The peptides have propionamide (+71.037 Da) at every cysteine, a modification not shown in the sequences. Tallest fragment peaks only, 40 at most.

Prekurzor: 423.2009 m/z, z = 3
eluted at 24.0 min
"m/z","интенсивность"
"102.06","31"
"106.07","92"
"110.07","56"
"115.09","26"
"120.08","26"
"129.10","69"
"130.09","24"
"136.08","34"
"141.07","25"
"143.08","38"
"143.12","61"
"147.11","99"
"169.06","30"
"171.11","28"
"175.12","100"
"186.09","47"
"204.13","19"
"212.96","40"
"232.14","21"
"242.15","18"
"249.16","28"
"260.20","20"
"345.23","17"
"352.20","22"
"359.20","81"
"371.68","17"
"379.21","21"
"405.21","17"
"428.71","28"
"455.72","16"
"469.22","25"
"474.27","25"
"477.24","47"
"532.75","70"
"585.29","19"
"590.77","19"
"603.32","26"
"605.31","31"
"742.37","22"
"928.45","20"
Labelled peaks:
175.12  y1
232.14  y2
345.23  y3
474.27  y4
605.31  y5
742.37  y6
371.68  y6(2+)
428.71  y7(2+)
477.24  y8(2+)
186.09  b2
532.75  y9-H2O(2+)
169.06  b2-NH3
102.06  imm E
110.07  imm H
Likeliest peptide: ANEPNHMELGR
Estimated probability: 0.99
Modified residues: none; Chemical formula: C51H82N18O18S; Calculated mass: 1266.5775 Da; Share of listed intensity explained: 37%; Backbone bonds with an ion: 9 of 10; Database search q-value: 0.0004; From protein: Vacuolar protein sorting-associated protein 18 homolog (VPS18, A6QR33); Protein positions: 84-94; Species: Bos taurus; Residues the ladder does not order: A1-N2

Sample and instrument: Origin (species): Bos taurus. Conditions of this sample: strain: German Holstein; material: kidney cortex and medulla; medium: total mixed ration, 15% crude protein. The protein sample was treated with trypsin for digestion. Acquired on Q Exactive HF.